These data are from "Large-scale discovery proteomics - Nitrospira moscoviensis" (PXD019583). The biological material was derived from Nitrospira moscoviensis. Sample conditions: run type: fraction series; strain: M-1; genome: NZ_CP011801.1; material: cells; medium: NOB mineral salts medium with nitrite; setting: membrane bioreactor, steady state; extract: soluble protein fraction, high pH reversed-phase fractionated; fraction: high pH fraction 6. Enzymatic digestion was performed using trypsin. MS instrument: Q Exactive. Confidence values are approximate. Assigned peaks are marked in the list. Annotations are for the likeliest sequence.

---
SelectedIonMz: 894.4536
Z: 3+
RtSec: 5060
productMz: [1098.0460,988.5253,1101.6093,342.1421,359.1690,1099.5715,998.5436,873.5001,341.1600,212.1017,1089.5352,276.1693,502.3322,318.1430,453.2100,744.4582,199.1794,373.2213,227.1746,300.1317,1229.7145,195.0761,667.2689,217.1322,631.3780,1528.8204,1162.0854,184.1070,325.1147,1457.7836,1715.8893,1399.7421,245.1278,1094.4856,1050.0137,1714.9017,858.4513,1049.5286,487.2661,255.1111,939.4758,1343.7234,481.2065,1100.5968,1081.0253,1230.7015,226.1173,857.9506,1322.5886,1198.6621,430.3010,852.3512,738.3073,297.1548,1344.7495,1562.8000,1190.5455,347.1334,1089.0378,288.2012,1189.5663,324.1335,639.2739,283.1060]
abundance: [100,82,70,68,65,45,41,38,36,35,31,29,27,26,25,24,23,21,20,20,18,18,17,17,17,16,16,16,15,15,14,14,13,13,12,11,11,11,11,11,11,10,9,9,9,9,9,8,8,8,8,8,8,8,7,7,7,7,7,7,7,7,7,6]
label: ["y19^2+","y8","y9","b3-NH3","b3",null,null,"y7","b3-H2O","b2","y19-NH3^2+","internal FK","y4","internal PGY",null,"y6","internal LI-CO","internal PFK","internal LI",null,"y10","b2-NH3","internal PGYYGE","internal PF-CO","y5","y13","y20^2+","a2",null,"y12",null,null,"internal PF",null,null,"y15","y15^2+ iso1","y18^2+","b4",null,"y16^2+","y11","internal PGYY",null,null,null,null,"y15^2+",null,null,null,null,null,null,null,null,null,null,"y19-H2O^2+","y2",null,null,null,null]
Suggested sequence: NPFKPGYYGEANNKIDELETLIR, very high
Modified residues: none
Bonds covered: 17 of 22
Observed mass: 2680.339 Da
Residues whose order the peaks leave open: N1-P2, G6-Y7, G9-E10, T20-L21, I22-R23